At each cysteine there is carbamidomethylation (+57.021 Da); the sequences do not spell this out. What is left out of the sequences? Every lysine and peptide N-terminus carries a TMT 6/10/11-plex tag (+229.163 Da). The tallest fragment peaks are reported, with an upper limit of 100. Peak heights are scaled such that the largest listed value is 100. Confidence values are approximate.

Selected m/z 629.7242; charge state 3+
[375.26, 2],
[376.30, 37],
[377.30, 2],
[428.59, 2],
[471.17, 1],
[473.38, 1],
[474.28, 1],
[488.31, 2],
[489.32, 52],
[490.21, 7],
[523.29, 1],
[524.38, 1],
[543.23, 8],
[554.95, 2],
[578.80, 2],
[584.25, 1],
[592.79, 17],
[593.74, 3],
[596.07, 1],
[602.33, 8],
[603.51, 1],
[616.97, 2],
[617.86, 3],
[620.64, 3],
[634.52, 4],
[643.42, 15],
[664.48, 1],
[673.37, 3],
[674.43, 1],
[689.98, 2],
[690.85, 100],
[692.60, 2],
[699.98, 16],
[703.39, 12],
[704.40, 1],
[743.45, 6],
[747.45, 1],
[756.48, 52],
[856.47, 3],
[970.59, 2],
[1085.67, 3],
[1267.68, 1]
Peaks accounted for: 376.30 (y1 +K), 489.32 (y2 +I), 703.39 (y4 +TL), 743.45 (b5), 856.47 (b6 +L), 428.59 (b6++), 970.59 (b7 +N), 1085.67 (b8 +D), 543.23 (b8++), 592.79 (b9++ +V), 643.42 (b10++ +T), 699.98 (b11++ +L), 756.48 (b12++ +I), 634.52 (b10-H2O++), 690.85 (b11-H2O++), 377.30 (y1 iso1), 490.21 (y2 iso1), 704.40 (y4 iso1)
Putative IDs:
1. GTIEILNDVTLIK, probability 0.99
Monoisotopic mass: 1886.1494 Da; Mass error: +0.7 ppm; Matched intensity: 87%; Bond coverage: 8 of 12; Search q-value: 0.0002; Protein: 60S acidic ribosomal protein P0 (PAPYR_723, A0ABQ8UW67); Protein positions: 153-165; Observed mass: 1886.151 Da

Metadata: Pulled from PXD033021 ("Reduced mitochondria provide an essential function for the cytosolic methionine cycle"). organism=Paratrimastix pyriformis. Recorded for this sample: material: cells; tmt channels: differential centrifugation subcellular fractions (LOPIT). Enzyme used for proteolysis: trypsin. Run on Orbitrap Fusion, fragmented with CID. Fragments were measured at unit resolution, so match them within 0.5 m/z.